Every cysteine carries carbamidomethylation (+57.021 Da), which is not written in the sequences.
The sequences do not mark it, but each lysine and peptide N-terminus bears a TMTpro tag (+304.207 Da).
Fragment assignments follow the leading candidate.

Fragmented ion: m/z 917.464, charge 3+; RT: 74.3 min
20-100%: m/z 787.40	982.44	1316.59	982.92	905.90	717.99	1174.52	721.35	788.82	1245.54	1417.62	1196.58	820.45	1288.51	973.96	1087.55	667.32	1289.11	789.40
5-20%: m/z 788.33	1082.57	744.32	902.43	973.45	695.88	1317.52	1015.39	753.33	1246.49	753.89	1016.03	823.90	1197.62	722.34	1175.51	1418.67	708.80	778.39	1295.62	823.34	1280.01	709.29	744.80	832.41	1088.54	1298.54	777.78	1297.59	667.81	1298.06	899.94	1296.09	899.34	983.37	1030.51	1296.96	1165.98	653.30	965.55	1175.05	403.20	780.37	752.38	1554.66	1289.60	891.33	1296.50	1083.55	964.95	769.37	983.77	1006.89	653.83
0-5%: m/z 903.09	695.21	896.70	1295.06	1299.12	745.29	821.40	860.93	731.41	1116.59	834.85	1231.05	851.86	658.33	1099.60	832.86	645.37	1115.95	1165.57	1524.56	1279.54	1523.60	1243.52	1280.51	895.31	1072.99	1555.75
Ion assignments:
y3+: 403.20
b9++: 667.32
y14++: 709.29
b10++: 717.99
b4+: 721.35
b4+ iso1: 722.34
b11-H2O++: 744.32
b11++: 753.33
y15++: 777.78
y7+: 787.40
y7+ iso1: 788.33
b12++: 788.82
b5+: 820.45
b5+ iso1: 821.40
b13-H2O++: 823.34
b13++: 832.41
y16++: 834.85
b14++: 860.93
y8+: 902.43
b16-H2O++: 973.45
b16++: 982.44
y19++: 1015.39
y9+: 1030.51
b7+: 1082.57
b7+ iso1: 1083.55
y10+: 1087.55
y10+ iso1: 1088.54
y11+ or b20++: 1174.52
b8+: 1196.58
b8+ iso1: 1197.62
b21++: 1231.05
y12+: 1245.54
y12+ iso1: 1246.49
b22++: 1288.51
y13+: 1316.59
y13+ iso1: 1317.52
y14+: 1417.62
y14+ iso1: 1418.67
y15+: 1554.66
y15+ iso1: 1555.75
Suggested sequence: AVMDVVYNHTAASGQDPTSVLDR
Est. probability: 99%
PTMs: only the fixed ones | Formula: C111[13C]7H189N31[15N]2O40S | Calculated mass: 2749.3666 Da | Organism: Streptomyces formicae | Precursor neutral mass: 2749.370 Da | Residues whose order the peaks leave open: A1-D4, V6-Y7, P17-V20

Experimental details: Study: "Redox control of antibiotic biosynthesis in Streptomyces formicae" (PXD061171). Derived from Streptomyces formicae. The digesting enzyme was trypsin. The measurements used Orbitrap Eclipse as the mass spectrometer and CID for fragmentation. Fragment tolerance: 0.5 m/z.